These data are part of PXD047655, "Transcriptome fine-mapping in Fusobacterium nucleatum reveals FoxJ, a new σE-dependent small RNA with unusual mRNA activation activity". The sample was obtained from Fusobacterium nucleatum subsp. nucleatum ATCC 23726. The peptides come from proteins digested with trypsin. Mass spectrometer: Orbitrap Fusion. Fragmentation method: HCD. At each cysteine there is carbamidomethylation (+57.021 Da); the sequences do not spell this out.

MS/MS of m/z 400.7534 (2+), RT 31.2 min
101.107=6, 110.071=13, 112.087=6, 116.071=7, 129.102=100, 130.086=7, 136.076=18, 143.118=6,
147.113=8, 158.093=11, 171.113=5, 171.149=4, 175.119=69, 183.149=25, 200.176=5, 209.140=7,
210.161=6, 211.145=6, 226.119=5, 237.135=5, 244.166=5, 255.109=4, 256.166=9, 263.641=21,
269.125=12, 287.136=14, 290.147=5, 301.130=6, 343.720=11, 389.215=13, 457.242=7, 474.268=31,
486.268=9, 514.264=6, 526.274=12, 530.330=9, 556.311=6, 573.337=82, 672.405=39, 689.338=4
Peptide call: KVVGIER
Confidence: confident, 99%
Formula: C35H65N11O10; Error: +0.8 ppm; Explained intensity: 49%; Backbone bonds with an ion: 4 of 6; Protein's organism: Fusobacterium nucleatum; Order not fixed by the main ion series: G4-E6
Fragment matches:
mz,ion
101.107,a1
112.087,Imm-R-NH3
143.118,GI-CO internal
158.093,y1-NH3
171.113,GI internal
175.119,y1
200.176,a2
210.161,b2-H2O
211.145,b2-NH3
256.166,VVG internal
287.136,y2-NH3
457.242,y4-NH3
474.268,y4
556.311,y5-NH3
573.337,y5
672.405,y6